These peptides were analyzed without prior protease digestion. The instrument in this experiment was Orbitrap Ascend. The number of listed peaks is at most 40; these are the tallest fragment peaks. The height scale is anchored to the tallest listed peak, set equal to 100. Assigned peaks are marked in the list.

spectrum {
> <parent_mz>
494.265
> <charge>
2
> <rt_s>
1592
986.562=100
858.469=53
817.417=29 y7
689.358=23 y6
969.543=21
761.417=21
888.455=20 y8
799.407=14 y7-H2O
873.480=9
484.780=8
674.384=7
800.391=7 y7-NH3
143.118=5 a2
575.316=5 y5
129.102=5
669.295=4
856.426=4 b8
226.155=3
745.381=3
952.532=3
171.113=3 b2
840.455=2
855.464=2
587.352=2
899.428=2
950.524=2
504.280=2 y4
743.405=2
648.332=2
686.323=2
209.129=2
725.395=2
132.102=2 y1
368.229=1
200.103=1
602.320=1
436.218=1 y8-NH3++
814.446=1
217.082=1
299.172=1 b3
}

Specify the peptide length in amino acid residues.
Residues: 9.

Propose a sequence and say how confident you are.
{"VAQNARSEL": "confident, 99%"}
Probable second peptide in the scan: KPSSTTPRL/2 at m/z 493.79, with b2 226.155, y5 587.352, y6 674.384, y7 761.417, b8 855.464, y8 858.469